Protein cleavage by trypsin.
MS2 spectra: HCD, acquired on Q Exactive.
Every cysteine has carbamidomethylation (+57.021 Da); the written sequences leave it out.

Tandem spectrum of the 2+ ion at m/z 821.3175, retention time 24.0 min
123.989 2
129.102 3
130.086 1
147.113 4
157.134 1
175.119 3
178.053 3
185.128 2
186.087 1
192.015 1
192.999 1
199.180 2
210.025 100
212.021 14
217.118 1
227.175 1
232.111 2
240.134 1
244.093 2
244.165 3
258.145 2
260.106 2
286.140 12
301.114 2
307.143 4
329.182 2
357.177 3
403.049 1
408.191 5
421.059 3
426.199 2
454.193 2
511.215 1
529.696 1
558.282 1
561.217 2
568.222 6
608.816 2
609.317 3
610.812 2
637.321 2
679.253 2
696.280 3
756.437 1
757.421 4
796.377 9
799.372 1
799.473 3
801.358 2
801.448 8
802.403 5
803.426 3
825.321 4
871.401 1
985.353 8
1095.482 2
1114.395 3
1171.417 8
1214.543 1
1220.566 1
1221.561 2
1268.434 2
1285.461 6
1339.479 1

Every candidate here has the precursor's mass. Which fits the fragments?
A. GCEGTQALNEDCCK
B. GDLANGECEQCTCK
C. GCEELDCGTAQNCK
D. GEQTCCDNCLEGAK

B
b and y ions matched: 2 for A, 12 for B, 2 for C and 1 for D.

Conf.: 99%
Matched peaks: 129.102 [y1-H2O]; 130.086 [y1-NH3]; 147.113 [y1]; 258.145 [a3]; 286.140 [b3]; 301.114 [int NGE]; 307.143 [y2]; 329.182 [a4]; 357.177 [b4]; 408.191 [y3]; 454.193 [b5-NH3]; 511.215 [b6-NH3]; 568.222 [y4]; 679.253 [y5-NH3]; 696.280 [y5]; 825.321 [y6]; 985.353 [y7]; 1114.395 [y8]; 1171.417 [y9]; 1268.434 [y10-NH3]; 1285.461 [y10]; 1339.479 [y11-NH3]